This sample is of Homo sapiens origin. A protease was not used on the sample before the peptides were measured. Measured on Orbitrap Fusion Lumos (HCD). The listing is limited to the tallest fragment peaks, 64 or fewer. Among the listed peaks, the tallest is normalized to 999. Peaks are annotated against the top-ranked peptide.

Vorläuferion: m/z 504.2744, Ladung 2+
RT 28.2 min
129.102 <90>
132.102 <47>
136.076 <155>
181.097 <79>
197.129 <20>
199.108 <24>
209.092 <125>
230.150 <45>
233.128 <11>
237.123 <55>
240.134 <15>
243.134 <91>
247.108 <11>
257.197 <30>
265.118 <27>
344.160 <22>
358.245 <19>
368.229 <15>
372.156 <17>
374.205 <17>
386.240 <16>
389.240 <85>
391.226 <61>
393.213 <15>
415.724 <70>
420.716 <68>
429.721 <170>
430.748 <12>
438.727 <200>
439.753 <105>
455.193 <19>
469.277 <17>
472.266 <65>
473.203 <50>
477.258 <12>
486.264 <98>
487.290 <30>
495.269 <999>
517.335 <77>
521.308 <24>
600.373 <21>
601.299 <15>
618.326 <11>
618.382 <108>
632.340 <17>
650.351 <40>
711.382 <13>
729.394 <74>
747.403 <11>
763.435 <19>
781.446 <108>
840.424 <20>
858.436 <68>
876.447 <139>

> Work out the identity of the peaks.
495.269 parent-18^2, 438.727 b7^2, 429.721 b7-18^2, 136.076 imm. Y, 876.447 b7, 209.092 b2-18, 618.382 y5, 781.446 y6, 439.753 y7^2, 243.134 y2-18, 389.240 y3, 517.335 y4, 729.394 b6-18, 858.436 b7-18, 391.226 y6^2, 237.123 internal-YT-28, 473.203 b4-18, 132.102 y1, 230.150 internal-TK, 487.290 internal-TKKE, 257.197 internal-KK, 265.118 internal-YT, 199.108 a2, 521.308 internal-YTKK, 600.373 y5-18, 763.435 y6-18, 358.245 internal-TKK, 372.156 b3-18, 374.205 b6^2, 386.240 internal-KKE, 368.229 internal-KKE-18, 601.299 b5-18, 393.213 internal-YTK, 430.748 y7-18^2, 247.108 internal-YT-18, 747.403 b6

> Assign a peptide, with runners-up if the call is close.
EPYTKKEL
Chance of being right: 0.99

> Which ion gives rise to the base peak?
At m/z 495.269: parent-18^2, corresponding to the whole peptide after loss of water.